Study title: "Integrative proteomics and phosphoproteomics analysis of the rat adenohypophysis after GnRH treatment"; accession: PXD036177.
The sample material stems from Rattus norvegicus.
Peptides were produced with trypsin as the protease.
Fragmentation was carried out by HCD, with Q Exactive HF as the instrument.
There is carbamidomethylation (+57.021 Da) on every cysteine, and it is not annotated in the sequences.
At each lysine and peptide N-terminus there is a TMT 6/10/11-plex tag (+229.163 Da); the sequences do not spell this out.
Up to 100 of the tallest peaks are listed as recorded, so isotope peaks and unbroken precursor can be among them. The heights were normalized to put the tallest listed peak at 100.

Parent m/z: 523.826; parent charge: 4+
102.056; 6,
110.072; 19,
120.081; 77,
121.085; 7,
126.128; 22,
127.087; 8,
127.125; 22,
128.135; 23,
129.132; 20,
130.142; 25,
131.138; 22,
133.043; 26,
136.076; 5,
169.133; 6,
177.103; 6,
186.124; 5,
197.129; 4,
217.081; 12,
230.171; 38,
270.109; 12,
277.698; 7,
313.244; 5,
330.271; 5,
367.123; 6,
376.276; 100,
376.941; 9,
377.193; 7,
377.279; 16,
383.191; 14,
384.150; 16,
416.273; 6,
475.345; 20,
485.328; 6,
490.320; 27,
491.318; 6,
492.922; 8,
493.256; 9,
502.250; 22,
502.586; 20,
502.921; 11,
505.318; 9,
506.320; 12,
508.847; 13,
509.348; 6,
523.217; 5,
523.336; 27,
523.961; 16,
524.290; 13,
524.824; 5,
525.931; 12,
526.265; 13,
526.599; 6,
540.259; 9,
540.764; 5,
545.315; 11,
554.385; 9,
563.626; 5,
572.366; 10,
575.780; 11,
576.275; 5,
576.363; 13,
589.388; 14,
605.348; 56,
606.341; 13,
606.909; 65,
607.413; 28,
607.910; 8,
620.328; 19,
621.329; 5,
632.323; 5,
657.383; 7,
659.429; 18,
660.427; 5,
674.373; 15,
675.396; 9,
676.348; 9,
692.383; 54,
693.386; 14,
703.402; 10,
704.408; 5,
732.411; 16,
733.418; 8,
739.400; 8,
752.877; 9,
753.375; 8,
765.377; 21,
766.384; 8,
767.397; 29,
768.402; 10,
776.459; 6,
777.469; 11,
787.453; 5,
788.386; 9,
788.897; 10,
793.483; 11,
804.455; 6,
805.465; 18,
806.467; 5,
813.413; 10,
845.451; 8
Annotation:
  376.276 y1
  475.345 y2
  659.429 y4
  508.847 y5(2+)
  606.909 y7(2+)
  620.328 b4
  767.397 b5
  703.402 b5-CH4SO
  739.400 a5
  554.385 int. PVK
  120.081 immonium F
  230.171 tag ion
  126.128 tag reporter
  127.125 tag reporter
  128.135 tag reporter
  129.132 tag reporter
  130.142 tag reporter
  131.138 tag reporter
  121.085 immonium F+i
  377.279 y1+i
  509.348 y5(2+)+i
  607.413 y7(2+)+i
  607.910 y7(2+)+2i
  621.329 b4+i
  660.427 y4+i
  704.408 b5-CH4SO+i
  768.402 b5+i
Leading candidate: M[Oxidation]VSGFIPVKPSVK
Assignment confidence: firm
PTMs: oxidation on M1
Molecular formula: C89[13C]12H169N18[15N]3O23S
Share of listed intensity explained: 43%
Bonds covered: 7 of 12
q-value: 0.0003
Order not fixed by the main ion series: M1-G4, P7-V8, P10-S11